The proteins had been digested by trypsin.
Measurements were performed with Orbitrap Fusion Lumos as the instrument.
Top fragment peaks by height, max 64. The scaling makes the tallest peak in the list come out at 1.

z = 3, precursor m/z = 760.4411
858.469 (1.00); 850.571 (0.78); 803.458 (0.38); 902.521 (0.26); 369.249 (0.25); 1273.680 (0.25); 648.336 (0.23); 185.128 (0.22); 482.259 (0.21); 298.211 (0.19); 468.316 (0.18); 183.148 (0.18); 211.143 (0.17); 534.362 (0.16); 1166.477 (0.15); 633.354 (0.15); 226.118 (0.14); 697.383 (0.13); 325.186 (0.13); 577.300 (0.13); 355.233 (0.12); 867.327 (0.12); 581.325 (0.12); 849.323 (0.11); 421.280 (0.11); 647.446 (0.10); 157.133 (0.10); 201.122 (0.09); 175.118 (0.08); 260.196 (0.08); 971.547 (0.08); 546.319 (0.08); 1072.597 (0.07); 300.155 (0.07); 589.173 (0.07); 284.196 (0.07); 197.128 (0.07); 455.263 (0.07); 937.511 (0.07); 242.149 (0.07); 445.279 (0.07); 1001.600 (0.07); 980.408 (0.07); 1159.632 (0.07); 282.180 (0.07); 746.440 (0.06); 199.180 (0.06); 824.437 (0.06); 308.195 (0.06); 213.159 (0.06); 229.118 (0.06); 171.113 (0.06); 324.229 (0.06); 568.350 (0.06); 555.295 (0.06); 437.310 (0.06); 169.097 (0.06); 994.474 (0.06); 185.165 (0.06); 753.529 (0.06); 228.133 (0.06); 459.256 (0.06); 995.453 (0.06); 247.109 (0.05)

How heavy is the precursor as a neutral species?
Computed: 2278.301 Da. Method: (m/z − 1.00728) × 3.

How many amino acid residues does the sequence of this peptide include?
It has 22 residues.

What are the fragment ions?
ion	m/z
y5	577.300
y6	648.336
y8	858.469
y9	971.547
y10	1072.597
y11	1159.632
y12	1273.680
b2	185.128
b3	298.211
b4	369.249
b5	468.316
a2	157.133
internal PIA	282.180
internal IAV	284.196
internal AEV	300.155
internal LPI	324.229
internal NPI	325.186
internal PIAAE	482.259
internal PIAAEV	581.325

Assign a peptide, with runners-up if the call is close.
AIIAVITNPINSTLPIAAEVMK
ID confidence: firm, 99%

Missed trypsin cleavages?
No, none.

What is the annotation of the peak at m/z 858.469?
Assignment for m/z 858.469: y8, i.e. the last 8 residues (PIAAEVMK), charge 1+.

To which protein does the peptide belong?
Malate dehydrogenase (g.33269, A0A1B6GIT9, Cuerna arida), residues 148 to 169 (shared; other genes: 1).

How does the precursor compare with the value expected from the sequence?
Theoretical m/z = 760.4396, thus error = +1.9 ppm.